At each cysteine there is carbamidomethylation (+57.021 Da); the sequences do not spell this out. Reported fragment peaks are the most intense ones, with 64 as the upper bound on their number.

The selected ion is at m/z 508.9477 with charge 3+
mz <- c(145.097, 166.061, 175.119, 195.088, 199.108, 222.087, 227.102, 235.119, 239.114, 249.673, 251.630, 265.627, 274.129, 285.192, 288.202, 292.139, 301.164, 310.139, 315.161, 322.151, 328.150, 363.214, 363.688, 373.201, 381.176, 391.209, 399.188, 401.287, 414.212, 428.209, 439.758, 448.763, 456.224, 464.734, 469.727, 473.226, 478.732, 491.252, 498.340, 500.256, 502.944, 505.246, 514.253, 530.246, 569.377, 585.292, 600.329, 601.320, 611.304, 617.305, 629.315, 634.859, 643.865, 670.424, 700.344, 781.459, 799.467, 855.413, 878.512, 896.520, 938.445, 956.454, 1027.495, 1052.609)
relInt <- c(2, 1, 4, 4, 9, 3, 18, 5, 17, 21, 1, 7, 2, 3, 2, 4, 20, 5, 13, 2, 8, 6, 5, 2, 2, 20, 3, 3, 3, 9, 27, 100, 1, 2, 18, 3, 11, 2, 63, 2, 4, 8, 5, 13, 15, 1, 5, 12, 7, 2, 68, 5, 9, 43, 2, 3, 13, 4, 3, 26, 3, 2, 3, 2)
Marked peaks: y8++ 448.76, b6 629.32, y4 498.34, y6 670.42, y8-H2O++ 439.76, y8 896.52, y4++ 249.67, PHGV internal 391.21, b9-H2O++ 469.73, PE internal 227.10, b2 239.11, y5 569.38, y7 799.47, b6++ 315.16, b5 530.25, a6 601.32, b9++ 478.73, b8++ 428.21, y12++ 643.87, PE-CO internal 199.11, b10-H2O++ 505.25, PET internal 328.15, b5++ 265.63, b6-H2O 611.30, PET-H2O internal 310.14, y12-H2O++ 634.86, HP internal 235.12, b10++ 514.25, b7++ 363.69, PHG internal 292.14, HG internal 195.09, y1 175.12, b8 855.41, precursor-H2O+++ 502.94, y3 401.29, y5++ 285.19, b9-H2O 938.45, y8-H2O 878.51, b10 1027.50, PETA internal 399.19, b4 473.23, y7-H2O 781.46, PHGVPE internal 617.31, y2 288.20, b9 956.45, y10 1052.61
First choice: THPHGVPETAPLIR
Assignment confidence: very high
Runners-up: -
Modifications: none
Elemental formula: C68H109N21O19
Residues the ladder does not order: T1-H2, P3-H4

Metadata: Sample details: run type: standard. The fragments were produced by HCD. Material: synthetic peptides.